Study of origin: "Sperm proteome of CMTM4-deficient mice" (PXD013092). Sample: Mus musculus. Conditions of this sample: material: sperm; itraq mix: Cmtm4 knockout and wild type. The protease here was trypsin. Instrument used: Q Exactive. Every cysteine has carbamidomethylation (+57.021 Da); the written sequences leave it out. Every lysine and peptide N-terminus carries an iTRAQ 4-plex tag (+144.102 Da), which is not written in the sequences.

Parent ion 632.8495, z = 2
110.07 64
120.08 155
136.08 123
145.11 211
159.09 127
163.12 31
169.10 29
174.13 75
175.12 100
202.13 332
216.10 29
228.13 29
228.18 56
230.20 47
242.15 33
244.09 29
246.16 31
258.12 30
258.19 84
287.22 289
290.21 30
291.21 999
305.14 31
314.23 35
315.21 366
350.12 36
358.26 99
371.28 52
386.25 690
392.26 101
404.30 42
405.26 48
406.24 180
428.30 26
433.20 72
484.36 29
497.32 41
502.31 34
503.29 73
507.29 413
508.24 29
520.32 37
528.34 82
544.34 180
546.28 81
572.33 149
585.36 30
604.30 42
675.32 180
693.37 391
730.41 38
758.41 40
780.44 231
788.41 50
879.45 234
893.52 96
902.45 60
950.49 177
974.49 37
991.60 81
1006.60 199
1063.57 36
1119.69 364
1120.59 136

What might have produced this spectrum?
GIAWWTDK
Confidence: 0.99
Lower-ranked matches: none

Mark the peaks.
145.11 -> cleaved tag; 159.09 -> Imm-W; 174.13 -> a1; 202.13 -> b1; 258.12 -> internal-AW; 287.22 -> a2; 291.21 -> y1; 315.21 -> b2; 358.26 -> a3; 386.25 -> b3; 406.24 -> y2; 507.29 -> y3; 544.34 -> a4; 572.33 -> b4; 693.37 -> y4; 730.41 -> a5; 758.41 -> b5; 879.45 -> y5; 950.49 -> y6; 974.49 -> b7; 1063.57 -> y7

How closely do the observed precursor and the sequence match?
Referenced to the computed m/z of 632.8500, the error is -0.9 ppm.

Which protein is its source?
Cell cycle control protein 50A (Tmem30a, Q8VEK0), residues 205 to 212.